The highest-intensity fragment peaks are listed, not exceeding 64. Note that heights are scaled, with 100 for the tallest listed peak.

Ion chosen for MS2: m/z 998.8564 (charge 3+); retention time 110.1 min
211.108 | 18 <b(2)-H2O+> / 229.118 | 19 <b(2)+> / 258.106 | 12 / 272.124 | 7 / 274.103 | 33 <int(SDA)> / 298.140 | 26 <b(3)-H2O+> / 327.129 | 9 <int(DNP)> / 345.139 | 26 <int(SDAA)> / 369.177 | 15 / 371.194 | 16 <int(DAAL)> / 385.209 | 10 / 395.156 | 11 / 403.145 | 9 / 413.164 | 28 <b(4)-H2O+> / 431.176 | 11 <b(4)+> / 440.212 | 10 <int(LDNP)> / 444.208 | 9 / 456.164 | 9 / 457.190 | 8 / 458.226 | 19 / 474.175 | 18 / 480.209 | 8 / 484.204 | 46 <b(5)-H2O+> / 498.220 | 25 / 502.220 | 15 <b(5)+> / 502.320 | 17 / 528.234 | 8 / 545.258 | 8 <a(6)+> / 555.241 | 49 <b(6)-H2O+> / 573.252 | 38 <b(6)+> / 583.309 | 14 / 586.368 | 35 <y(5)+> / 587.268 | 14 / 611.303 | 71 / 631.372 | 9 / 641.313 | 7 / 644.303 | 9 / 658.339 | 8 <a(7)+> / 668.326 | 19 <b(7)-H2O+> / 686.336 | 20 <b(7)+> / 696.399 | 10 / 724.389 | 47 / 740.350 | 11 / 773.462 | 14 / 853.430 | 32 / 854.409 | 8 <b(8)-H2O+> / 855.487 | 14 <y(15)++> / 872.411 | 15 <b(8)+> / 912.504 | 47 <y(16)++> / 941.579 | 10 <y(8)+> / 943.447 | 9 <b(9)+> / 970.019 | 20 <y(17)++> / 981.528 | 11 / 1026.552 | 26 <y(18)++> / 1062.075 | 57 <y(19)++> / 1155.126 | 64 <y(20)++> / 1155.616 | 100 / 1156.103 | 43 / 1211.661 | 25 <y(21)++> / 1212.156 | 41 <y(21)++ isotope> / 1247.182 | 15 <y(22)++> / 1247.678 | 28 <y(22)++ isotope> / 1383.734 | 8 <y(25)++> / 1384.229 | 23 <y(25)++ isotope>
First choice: EVSDAALWALDNPGISREELLEGLIQR
Confidence in the match: 0.90
PTMs: none
Chemical formula: C131H212N36O44
Calculated mass: 2993.5458 Da
Share of listed intensity explained: 59%
Bonds covered: 12 of 26
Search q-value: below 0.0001

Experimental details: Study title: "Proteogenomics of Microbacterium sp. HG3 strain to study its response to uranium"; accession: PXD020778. Sample organism: Microbacterium sp. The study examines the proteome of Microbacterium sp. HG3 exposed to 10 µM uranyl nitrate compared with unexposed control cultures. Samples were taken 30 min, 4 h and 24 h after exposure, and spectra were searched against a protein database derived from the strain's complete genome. Protein cleavage by trypsin. The peptides were measured on Q Exactive HF.